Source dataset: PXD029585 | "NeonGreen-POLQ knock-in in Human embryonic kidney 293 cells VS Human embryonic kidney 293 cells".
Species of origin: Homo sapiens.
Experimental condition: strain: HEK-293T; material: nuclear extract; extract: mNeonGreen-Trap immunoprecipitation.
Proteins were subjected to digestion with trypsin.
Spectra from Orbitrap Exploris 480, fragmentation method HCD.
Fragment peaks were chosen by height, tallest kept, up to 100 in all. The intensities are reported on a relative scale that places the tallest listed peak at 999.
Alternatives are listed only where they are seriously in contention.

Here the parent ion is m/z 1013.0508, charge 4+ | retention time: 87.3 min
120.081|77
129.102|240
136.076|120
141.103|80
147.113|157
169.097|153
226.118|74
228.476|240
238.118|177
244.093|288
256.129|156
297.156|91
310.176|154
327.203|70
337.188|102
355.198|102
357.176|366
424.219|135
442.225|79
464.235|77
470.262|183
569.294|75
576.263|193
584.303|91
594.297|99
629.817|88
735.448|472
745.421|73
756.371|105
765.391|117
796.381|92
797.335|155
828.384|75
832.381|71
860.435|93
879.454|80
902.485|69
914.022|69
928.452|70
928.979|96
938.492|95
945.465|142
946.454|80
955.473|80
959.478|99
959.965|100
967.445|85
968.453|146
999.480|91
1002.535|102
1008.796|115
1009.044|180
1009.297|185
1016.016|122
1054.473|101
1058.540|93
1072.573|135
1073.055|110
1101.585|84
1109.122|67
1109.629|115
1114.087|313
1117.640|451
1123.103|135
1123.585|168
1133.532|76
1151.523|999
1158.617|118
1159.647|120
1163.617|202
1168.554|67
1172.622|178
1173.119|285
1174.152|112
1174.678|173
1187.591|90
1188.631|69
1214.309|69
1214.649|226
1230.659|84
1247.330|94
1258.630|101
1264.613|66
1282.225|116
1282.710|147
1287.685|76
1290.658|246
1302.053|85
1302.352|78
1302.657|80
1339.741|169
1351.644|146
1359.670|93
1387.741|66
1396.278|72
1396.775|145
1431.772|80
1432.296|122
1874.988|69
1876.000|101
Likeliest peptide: KDGNASGTTLLEALDCILPPTRPTDKPLRLPLQDVYK
Conf.: highly likely, 90%
Elemental formula: C179H298N48O56S
Calculated monoisotopic mass: 4048.1667 Da
Precursor neutral mass: 4048.174 Da
Residues the ladder does not order: K1-G3, N4-S6, G7-T9, C16-L18, P19-D25, K26-D34
Assignments: [(735.448, "y(12) 2+"), (1117.640, "y(19) 2+"), (1290.658, "b(25) 2+"), (129.102, "y(1)-H2O"), (1214.649, "b(34) 3+ 13C"), (1009.297, "precursor-NH3 4+ 13C2"), (1009.044, "precursor-NH3 4+ 13C"), (1339.741, "y(23) 2+"), (147.113, "y(1)"), (310.176, "y(2)"), (1396.775, "y(24) 2+ 13C"), (945.465, "b(10)"), (136.076, "imm(Y)"), (1159.647, "y(31) 3+"), (1282.225, "y(22) 2+"), (1109.629, "y(19)-NH3 2+ 13C"), (1008.796, "precursor-NH3 4+"), (1258.630, "b(13)"), (594.297, "b(12) 2+"), (1247.330, "b(35) 3+"), (1058.540, "b(11)"), (1187.591, "b(12)"), (629.817, "b(13) 2+"), (464.235, "b(10)-H2O 2+"), (226.118, "b(2)-H2O"), (745.421, "y(19) 3+"), (1396.278, "y(24) 2+"), (832.381, "b(9)"), (928.452, "b(10)-NH3"), (1874.988, "y(34) 2+"), (1214.309, "b(34) 3+"), (1109.122, "y(19)-NH3 2+")]
Likely co-fragmented peptide: DQLLPEKGCGLAPPHYPTLLTVPASVSLPSGISMDTESK/4 at m/z 1013.02, with b(2) 244.093, b(3) 357.176, b(4) 470.262, y(7) 797.335, y(9) 967.445, y(10) 1054.473, y(11) 1151.523, y(12) 1264.613, y(13) 1351.644